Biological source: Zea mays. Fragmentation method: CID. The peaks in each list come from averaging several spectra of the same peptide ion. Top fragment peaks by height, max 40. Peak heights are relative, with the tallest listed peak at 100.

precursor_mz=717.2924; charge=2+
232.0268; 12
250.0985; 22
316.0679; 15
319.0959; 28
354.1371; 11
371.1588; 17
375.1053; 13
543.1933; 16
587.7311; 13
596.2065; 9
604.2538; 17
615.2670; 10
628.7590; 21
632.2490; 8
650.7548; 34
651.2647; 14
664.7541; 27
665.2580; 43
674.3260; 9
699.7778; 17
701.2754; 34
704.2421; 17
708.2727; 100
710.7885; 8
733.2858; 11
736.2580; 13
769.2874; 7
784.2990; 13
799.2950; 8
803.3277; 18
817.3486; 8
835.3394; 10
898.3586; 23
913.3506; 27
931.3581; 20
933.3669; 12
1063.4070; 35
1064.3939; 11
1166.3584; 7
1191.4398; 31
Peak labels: 354.1371 = y3-NH3, 371.1588 = y3, 375.1053 = b4, 587.7311 = y10 2+, 596.2065 = b11 2+, 604.2538 = a6, 632.2490 = b6, 664.7541 = b12 2+, 665.2580 = y12-NH3 2+, 701.2754 = y6, 708.2727 = parent-H2O 2+, 733.2858 = b7, 784.2990 = y7-H2O, 913.3506 = y8-H2O, 931.3581 = y8, 1063.4070 = b10, 1064.3939 = b10 isotope, 1191.4398 = b11
Match: SGDDKETTNDQHS
Match confidence: 0.99
Not ruled out: none close
Formula: C54H84N18O28; Explained intensity: 57%; Cleavages seen: 8 of 12; Residues whose order the peaks leave open: S1-D3, T8-D10